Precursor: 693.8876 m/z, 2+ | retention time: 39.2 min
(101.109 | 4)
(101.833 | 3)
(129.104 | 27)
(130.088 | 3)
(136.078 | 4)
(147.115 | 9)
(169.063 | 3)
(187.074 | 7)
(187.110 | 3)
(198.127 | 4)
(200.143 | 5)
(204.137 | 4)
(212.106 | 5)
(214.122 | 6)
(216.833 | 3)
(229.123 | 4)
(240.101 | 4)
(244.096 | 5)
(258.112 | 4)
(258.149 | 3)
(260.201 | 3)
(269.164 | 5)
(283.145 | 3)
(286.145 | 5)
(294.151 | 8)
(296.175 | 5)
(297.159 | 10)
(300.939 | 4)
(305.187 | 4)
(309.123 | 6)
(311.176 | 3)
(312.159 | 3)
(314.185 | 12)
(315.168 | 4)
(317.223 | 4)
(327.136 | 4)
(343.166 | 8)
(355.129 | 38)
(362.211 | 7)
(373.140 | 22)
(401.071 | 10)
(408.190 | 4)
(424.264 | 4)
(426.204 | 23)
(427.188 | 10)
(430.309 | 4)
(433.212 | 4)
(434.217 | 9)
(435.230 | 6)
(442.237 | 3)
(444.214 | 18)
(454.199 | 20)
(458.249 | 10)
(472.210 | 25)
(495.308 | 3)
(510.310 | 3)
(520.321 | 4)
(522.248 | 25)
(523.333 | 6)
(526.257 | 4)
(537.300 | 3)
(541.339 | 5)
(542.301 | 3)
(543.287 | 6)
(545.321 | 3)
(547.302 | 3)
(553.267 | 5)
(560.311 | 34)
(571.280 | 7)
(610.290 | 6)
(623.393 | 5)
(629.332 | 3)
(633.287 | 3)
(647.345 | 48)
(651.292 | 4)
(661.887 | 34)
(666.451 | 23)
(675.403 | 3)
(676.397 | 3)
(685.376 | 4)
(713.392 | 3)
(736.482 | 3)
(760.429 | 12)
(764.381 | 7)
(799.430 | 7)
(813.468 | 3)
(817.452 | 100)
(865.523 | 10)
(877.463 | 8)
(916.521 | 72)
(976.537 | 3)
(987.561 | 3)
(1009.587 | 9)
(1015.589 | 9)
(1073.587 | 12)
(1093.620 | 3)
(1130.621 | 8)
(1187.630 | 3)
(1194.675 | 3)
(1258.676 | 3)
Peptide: KANPVILEPMM[Oxidation]K (98%)
Mass error: +14.1 ppm; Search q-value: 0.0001; Measured neutral mass: 1385.761 Da
Ion assignments:
mz,ion
101.109,a1
129.104,y1-H2O
130.088,y1-NH3
147.115,y1
200.143,b2
294.151,y2
296.175,b3-H2O
297.159,b3-NH3
314.185,b3
424.264,b8-H2O++
458.249,y4-CH4SO
510.310,b5
522.248,y4
537.300,y9++
623.393,b6
633.287,y5-H2O
651.292,y5
661.887,precursor-CH4SO++
685.376,precursor-NH3++
736.482,b7
764.381,y6
813.468,y7-CH4SO
865.523,b8
877.463,y7
976.537,y8
1009.587,y9-CH4SO
1073.587,y9
1093.620,b10
1187.630,y10
1194.675,y11-CH4SO
1258.676,y11
Apparently also in the isolation window: EGADVVGISPTGTGK, 2+, precursor 694.36. Ions: b2 187.074, y2 204.137, b3 258.112, y3 305.187, y4 362.211, b4 373.140, b5 472.210, y6 560.311, b6 571.280, y7 647.345, y8 760.429, y9 817.452, y10 916.521, y11 1015.589, y12 1130.621

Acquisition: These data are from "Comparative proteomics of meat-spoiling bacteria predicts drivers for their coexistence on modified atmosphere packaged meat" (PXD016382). Sample details: material: bacterial cells; medium: meat simulation medium; time: exponential growth phase. Digestion of the proteins employed trypsin. The measurements used Q Exactive HF-X as the mass spectrometer and HCD for fragmentation.